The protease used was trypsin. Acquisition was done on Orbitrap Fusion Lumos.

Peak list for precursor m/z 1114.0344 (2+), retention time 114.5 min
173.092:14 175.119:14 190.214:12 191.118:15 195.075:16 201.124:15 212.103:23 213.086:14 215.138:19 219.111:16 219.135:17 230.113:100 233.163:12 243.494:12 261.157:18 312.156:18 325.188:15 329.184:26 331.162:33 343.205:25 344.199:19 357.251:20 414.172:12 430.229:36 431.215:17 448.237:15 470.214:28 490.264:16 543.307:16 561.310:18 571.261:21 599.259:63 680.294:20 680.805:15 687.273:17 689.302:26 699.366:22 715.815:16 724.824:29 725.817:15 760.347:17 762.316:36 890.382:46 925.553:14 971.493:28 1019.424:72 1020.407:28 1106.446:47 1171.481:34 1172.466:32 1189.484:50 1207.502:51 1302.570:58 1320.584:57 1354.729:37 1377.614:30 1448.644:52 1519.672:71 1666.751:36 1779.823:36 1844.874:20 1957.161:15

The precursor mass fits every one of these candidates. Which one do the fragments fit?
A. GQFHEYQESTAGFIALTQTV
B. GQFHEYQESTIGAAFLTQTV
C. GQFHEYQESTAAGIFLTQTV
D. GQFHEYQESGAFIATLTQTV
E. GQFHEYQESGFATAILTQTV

It's B: GQFHEYQESTIGAAFLTQTV. Ion types: b and y; matched: 11 for A, 18 for B, 13 for C, 10 for D and 10 for E.

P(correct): 99%
Matched peaks:
230.113: internal TQ
1019.424: b8
1519.672: b14
599.259: b5
1302.570: b11-18
1320.584: b11
1448.644: b13
1207.502: b10
1189.484: b10-18
1106.446: b9
890.382: b7
430.229: y4-18
1666.751: b15
762.316: b6
1779.823: b16
331.162: internal TQT
1377.614: b12
724.824: b13^2
470.214: b4
329.184: y3-18
689.302: b12^2
212.103: internal TQ-18
571.261: a5
680.294: b12-18^2
215.138: internal TI
261.157: internal FL
431.215: y4-17
760.347: b14^2
219.135: y2
490.264: internal FLTQ
715.815: b13-18^2
543.307: y5-18
219.111: internal AF
680.805: b12-17^2
448.237: y4
201.124: y2-18
191.118: internal AF-28
233.163: internal FL-28